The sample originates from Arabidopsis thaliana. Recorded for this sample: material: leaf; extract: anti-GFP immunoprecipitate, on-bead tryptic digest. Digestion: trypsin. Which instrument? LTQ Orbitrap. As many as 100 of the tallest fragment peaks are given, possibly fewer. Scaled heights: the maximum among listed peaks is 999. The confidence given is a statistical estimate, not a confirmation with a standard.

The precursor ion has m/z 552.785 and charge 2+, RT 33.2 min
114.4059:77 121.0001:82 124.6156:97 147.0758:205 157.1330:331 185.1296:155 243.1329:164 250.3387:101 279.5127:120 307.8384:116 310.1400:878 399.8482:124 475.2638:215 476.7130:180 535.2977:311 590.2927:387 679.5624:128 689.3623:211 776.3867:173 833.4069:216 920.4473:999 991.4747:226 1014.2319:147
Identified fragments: 920.4473 [y9], 590.2927 [y5], 157.1330 [a2], 991.4747 [y10], 833.4069 [y8], 475.2638 [y4], 689.3623 [y6], 776.3867 [y7], 185.1296 [b2]
Peptide candidates:
  LASGSVDQTAR - very strong, 99%
Mods: none
Share of listed intensity explained: 52%
Backbone bonds with an ion: 7 of 10
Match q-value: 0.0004
Order not shown by the fragments: Q8-R11